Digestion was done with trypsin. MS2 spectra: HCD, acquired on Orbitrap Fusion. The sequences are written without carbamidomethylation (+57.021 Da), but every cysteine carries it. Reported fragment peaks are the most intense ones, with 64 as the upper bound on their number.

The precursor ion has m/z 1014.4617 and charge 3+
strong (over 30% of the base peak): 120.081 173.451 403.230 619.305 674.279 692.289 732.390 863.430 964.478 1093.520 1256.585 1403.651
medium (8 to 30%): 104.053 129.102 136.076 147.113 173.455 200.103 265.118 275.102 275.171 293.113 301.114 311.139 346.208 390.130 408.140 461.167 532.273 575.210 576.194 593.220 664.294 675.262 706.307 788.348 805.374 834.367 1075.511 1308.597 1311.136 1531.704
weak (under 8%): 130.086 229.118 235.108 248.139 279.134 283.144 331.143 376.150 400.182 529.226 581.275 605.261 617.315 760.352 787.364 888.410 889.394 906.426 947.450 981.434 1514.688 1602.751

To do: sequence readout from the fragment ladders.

The neutral mass of the precursor (m/z 1014.4617, 3+) is 3040.363 Da.

Reading the y ions from the C-terminus, with water plus a proton (19.018) as the start:
y1 147.113: +128.095 = K
y? 275.171: +128.058 = perhaps Q, or A + G (order unknown)
y? 346.208: +71.037 = A
y? 403.230: +57.022 = G
y? 532.273: +129.043 = E
y? 619.305: +87.032 = S
y? 732.390: +113.085 = L/I
y? 863.430: +131.040 = M
y? 964.478: +101.048 = T
y? 1093.520: +129.042 = E
y? 1256.585: +163.065 = Y
y? 1403.651: +147.066 = F
y? 1531.704: +128.053 = Q
y? 1602.751: +71.047 = A
What remains between the final y ion and the whole peptide (MH+)? 1438.62 = an unassigned stretch

The b ions, taken from the N-terminus, build up from a proton (1.007):
b2 293.113: +292.106 = perhaps E + Y (order unknown)
b3 408.140: +115.027 = D
b5 593.220: +185.080 = perhaps A + N, or G + Q (order unknown)
b6 692.289: +99.069 = V
b7 805.374: +113.085 = L/I
b8 906.426: +101.052 = T
b? 1308.597: +402.171 = an unassigned stretch

Given the precursor mass, the b ion at 1308.597 and the y ion at 1602.751 break bonds that are 131.03 apart: M

Partial sequence: [292.106 Da]D[185.080 Da]VLT[402.171 Da]MAQFYETMLSEGA[128.058 Da]K. Read L as L or I.

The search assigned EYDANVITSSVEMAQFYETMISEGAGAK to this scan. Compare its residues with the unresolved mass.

EY accounts for the 292.106 gap (calc. 292.106).
AN accounts for the 185.080 gap (calc. 185.080).
SSVE accounts for the 402.171 gap (calc. 402.175).
GA accounts for the 128.058 gap (calc. 128.059).
Calculated mass 3040.368 Da; observed 3040.363 Da.

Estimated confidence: 99%
Ions assigned:
147.11: y1
275.17: y3
346.21: y4
403.23: y5
532.27: y6
619.31: y7
732.39: y8
863.43: y9
964.48: y10
1093.52: y11
1256.59: y12
1403.65: y13
1531.70: y14
1602.75: y15
293.11: b2
408.14: b3
593.22: b5
692.29: b6
805.37: b7
906.43: b8
1308.60: b12
129.10: y1-H2O
130.09: y1-NH3
947.45: y10-NH3
1075.51: y11-H2O
1514.69: y14-NH3
275.10: b2-H2O
390.13: b3-H2O
461.17: b4-H2O
575.21: b5-H2O
576.19: b5-NH3
674.28: b6-H2O
675.26: b6-NH3
787.36: b7-H2O
788.35: b7-NH3
888.41: b8-H2O
889.39: b8-NH3
265.12: a2
664.29: a6
200.10: int AQ
229.12: int VE
283.14: int FY-CO
301.11: int DAN
311.14: int FY
331.14: int MAQ
400.18: int DANV
104.05: imm. M
120.08: imm. F
136.08: imm. Y